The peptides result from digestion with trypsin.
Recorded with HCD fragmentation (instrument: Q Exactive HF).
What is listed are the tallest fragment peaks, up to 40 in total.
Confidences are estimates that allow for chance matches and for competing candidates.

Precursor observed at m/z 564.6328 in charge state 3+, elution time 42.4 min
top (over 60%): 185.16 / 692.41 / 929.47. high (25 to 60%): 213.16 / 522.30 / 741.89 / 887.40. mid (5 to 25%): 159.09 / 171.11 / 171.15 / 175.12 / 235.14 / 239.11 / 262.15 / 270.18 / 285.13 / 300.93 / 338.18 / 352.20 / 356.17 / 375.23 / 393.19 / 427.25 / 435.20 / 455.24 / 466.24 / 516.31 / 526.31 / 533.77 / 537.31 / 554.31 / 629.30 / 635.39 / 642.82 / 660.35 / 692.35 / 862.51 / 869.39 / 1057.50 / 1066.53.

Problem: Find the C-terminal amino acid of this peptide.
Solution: The residue is arginine (R).

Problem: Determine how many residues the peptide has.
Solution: It has 16 residues.

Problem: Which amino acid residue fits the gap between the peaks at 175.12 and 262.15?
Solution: The residue mass of serine (S) is 87.03, which matches the gap of 87.03.

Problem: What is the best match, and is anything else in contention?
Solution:
1. THVQYGGSGLGLFISR (almost certain)

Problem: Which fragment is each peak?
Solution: {"171.11": "GL internal", "175.12": "y1", "239.11": "b2", "262.15": "y2", "338.18": "b3", "375.23": "y3", "435.20": "b9-18^2", "466.24": "b4", "522.30": "y4", "629.30": "b5", "635.39": "y5", "692.41": "y6", "862.51": "y8", "869.39": "b9-18", "887.40": "b9", "1057.50": "b11"}